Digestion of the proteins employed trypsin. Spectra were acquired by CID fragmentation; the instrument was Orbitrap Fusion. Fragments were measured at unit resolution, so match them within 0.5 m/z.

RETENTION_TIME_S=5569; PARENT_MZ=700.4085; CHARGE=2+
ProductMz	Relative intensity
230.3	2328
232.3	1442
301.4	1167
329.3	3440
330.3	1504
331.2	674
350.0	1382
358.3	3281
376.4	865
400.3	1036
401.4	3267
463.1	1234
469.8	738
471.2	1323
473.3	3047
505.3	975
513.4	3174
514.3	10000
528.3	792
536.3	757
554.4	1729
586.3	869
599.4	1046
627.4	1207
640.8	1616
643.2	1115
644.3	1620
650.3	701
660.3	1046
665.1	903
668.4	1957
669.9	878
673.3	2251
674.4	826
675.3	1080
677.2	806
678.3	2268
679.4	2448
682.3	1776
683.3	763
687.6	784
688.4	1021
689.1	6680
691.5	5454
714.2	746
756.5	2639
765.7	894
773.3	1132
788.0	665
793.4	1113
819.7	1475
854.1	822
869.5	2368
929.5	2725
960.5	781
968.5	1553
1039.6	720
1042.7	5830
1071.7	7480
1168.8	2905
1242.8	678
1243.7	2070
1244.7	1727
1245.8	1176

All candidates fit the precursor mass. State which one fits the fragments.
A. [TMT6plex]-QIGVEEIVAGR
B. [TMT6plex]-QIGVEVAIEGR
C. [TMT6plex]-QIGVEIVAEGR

(C)

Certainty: confident, 99%
Ion assignments: y2 (232.3), b1 (358.3), y5-NH3 (514.3), b3 (528.3), a4 (599.4), b4 or y6-NH3 (627.4), y6 (644.3), parent-H2O^2 (691.5), b5 (756.5), b6 (869.5), y9 (929.5), b7 (968.5), b8 (1039.6), y10 (1042.7), b9 (1168.8)